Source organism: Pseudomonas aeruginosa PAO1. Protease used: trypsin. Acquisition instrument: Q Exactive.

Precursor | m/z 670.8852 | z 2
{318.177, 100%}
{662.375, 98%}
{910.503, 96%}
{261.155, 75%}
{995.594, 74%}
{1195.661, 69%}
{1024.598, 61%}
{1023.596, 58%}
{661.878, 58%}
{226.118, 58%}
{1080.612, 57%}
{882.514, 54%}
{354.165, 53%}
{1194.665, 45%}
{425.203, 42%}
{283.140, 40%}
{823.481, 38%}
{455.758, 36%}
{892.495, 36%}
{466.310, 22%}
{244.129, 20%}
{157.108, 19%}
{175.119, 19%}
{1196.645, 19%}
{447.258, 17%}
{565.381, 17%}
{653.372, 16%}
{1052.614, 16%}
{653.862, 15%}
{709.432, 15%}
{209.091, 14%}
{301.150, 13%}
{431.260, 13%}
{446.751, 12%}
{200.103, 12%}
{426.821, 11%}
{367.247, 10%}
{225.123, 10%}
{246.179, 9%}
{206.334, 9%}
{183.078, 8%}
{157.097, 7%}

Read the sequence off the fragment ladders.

The precursor, m/z 670.8852 with charge state 2+, has neutral mass 1339.756 Da.

y ladder, read from the C-terminal end, beginning with water plus a proton (19.018):
y2 261.155: +242.137 = possibly E + L/I, or K + N (order not shown)
y3 318.177: +57.022 = G
y4 431.260: +113.083 = L/I
Remaining mass between the last y ion and MH+: 909.50 = a gap of unknown composition

Beginning at a proton (1.007), read the b ions from the N-terminus:
b ion 367.247: +366.240 = a gap of unknown composition
b ion 466.310: +99.063 = V
b ion 565.381: +99.071 = V
b ion 709.432: +144.051 = possibly G + S (order not shown)
b ion 823.481: +114.049 = N
b ion 910.503: +87.022 = S
b ion 1023.596: +113.093 = L/I
b ion 1080.612: +57.016 = G
b ion 1194.665: +114.053 = N
Step from the last b ion to MH+ less water: 128.09 = K

Sequence with mass gaps: [gap 366.240]VV[gap 144.051]NSLGNK. Any L could be I.

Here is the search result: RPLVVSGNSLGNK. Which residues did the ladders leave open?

366.240 Da is RPL, whose residues add up to 366.238.
144.051 Da is SG, whose residues add up to 144.053.
The peptide's calculated mass is 1339.757 Da.

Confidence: secure, 99%
Peaks accounted for: 244.129 (y2-NH3) | 261.155 (y2) | 301.150 (y3-NH3) | 318.177 (y3) | 367.247 (b3) | 431.260 (y4) | 446.751 (b9-H2O(2+)) | 455.758 (b9(2+)) | 466.310 (b4) | 565.381 (b5) | 661.878 (precursor-H2O(2+)) | 662.375 (precursor-NH3(2+)) | 709.432 (b7) | 823.481 (b8) | 882.514 (a9) | 892.495 (b9-H2O) | 910.503 (b9) | 995.594 (a10) | 1023.596 (b10) | 1024.598 (b10 iso1) | 1052.614 (a11) | 1080.612 (b11) | 1194.665 (b12)